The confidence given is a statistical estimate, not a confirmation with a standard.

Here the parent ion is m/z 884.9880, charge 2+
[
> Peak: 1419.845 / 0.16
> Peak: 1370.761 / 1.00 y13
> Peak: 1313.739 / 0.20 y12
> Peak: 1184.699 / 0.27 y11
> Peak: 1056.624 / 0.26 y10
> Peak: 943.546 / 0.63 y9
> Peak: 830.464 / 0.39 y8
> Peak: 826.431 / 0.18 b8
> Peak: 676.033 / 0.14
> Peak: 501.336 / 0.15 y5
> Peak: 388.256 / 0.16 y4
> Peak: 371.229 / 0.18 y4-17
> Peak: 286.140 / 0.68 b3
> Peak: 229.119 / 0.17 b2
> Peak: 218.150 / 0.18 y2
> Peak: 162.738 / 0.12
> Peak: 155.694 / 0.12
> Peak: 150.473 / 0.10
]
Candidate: DLGIGEQLLEEAIAVAK, probability 99%
Calculated monoisotopic mass: 1767.9618 Da | Matched intensity: 87% | Cleavages seen: 11 of 16 | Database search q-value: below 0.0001 | From protein: Acetyltransferase (GNAT) family protein (FEAC_02530, A0A0D8FXL3) | Protein positions: 63-79 | Neutral mass: 1767.961 Da | Residues whose order the peaks leave open: D1-L2, E10-A12, A14-V15, A16-K17

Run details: Organism(s): Ferrimicrobium acidiphilum DSM 19497. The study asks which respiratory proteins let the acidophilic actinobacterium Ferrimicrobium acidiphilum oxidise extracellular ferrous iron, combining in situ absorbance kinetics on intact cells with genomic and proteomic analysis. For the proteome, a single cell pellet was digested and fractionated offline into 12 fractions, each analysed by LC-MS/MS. Recorded for this sample: strain: DSM 19497; material: cells. The peptides come from proteins digested with trypsin. MS/MS on Orbitrap Fusion, fragmentation by HCD.